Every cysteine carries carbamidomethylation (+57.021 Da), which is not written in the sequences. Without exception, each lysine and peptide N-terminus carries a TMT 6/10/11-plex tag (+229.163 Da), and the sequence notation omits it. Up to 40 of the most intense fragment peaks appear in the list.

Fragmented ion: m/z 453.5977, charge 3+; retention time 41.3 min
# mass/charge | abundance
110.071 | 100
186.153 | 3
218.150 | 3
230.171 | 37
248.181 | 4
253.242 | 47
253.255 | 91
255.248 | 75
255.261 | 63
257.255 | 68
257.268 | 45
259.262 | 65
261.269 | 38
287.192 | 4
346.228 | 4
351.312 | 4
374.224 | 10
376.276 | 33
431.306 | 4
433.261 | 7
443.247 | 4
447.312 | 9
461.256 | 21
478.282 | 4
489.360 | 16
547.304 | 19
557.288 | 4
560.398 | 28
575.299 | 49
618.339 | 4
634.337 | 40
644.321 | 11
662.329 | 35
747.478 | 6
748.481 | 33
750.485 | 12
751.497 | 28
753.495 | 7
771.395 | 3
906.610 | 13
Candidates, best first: {"GSSNSHAIK": "almost certain, 99%"}
Molecular formula: C52[13C]8H101N15[15N]2O18
Calculated mass: 1357.7720 Da
Error: -0.5 ppm
Intensity explained: 40%
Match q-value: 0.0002
Protein match: Small subunit ribosomal protein S5e (MGAL_10B090487, A0A8B6CES0)
Location: 184-192
Protein's organism: Mytilus galloprovincialis
Order not shown by the fragments: none
Peak assignments:
* 110.071 = Imm-H
* 230.171 = tag ion
* 287.192 = b1
* 346.228 = a2
* 374.224 = b2
* 376.276 = y1
* 433.261 = a3
* 443.247 = b3-H2O
* 461.256 = b3
* 489.360 = y2
* 547.304 = a4
* 557.288 = b4-H2O
* 560.398 = y3
* 575.299 = b4
* 634.337 = a5
* 644.321 = b5-H2O
* 662.329 = b5

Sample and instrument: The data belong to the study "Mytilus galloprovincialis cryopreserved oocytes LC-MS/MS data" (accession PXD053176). Sample source (organism): Mytilus galloprovincialis. Sample details: material: oocytes; multiplexed conditions: seawater control, DMSO 1.5 M, ethylene glycol 1.5 M, each cryoprotectant with flash freezing or monitored slow freezing; fraction: 7. The proteins had been digested by trypsin. Instrument | LTQ Orbitrap Elite.